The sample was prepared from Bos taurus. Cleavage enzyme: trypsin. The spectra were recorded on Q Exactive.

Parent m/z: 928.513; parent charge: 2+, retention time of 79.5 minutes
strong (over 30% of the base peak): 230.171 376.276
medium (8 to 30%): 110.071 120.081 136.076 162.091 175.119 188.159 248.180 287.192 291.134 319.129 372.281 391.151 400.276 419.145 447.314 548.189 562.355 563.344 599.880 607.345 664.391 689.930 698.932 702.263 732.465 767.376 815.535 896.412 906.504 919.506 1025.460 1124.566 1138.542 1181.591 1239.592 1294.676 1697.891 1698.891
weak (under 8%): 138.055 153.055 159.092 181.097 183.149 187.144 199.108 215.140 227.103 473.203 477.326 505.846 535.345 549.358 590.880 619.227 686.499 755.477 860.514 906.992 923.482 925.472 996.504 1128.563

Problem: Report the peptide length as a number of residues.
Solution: It has 12 residues.

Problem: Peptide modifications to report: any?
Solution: Yes, modified as follows: a TMT 6/10/11-plex tag on the N-terminus, carbamidomethylation on C5 and a TMT 6/10/11-plex tag on K12.

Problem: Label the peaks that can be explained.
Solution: 136.076 Imm-Y, 159.092 Imm-W, 230.171 tag ion, 287.192 b1, 372.281 a2, 376.276 y1, 400.276 b2, 535.345 a3, 562.355 y2, 563.344 b3, 664.391 b4, 732.465 y4, 860.514 y5, 919.506 p-H2O 2+, 925.472 b6, 996.504 b7, 1124.566 b8, 1181.591 b9, 1294.676 b10

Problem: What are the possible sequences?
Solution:
1) [TMT6plex]-GLYTC[Carbamidomethyl]TAQGIWK[TMT6plex]: very high, 99%

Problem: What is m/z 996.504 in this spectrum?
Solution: The m/z 996.504 peak is b7, meaning the first 7 residues (GLYTCTA), charge 1+.

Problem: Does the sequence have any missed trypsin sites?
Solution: Missed sites: 0.